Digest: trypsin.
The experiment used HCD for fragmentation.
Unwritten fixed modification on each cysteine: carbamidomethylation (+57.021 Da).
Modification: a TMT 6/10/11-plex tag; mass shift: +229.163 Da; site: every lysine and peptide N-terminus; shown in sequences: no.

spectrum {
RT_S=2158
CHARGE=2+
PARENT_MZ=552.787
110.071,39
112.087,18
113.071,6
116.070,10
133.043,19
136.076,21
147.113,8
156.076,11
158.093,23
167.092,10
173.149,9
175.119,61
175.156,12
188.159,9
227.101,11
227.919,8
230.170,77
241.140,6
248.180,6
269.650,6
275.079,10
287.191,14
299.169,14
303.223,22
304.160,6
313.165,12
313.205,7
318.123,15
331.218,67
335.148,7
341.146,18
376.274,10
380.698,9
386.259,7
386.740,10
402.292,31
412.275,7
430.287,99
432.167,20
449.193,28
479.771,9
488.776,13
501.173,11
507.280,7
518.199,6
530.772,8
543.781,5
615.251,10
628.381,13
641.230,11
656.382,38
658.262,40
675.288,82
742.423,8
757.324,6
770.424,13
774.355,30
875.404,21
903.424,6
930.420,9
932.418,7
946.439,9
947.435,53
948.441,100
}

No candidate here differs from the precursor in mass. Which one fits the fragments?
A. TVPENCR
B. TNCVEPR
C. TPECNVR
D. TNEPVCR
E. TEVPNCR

A, i.e. TVPENCR.

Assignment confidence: 95%
Interpreted peaks:
y1	175.119
y2	335.148
y3	449.193
y5	675.288
y6	774.355
b1	331.218
b2	430.287
b4	656.382
b5	770.424
y1-NH3	158.093
y2-NH3	318.123
y3-NH3	432.167
y5-NH3	658.262
y6-NH3	757.324
b2-H2O	412.275
a1	303.223
a2	402.292
prec-H2O²⁺	543.781
int(PE)	227.101
int(NC)	275.079
int(PEN)	341.146
int(PENC)	501.173
imm R-NH3	112.087
imm C(cam)	133.043
intact tag	230.170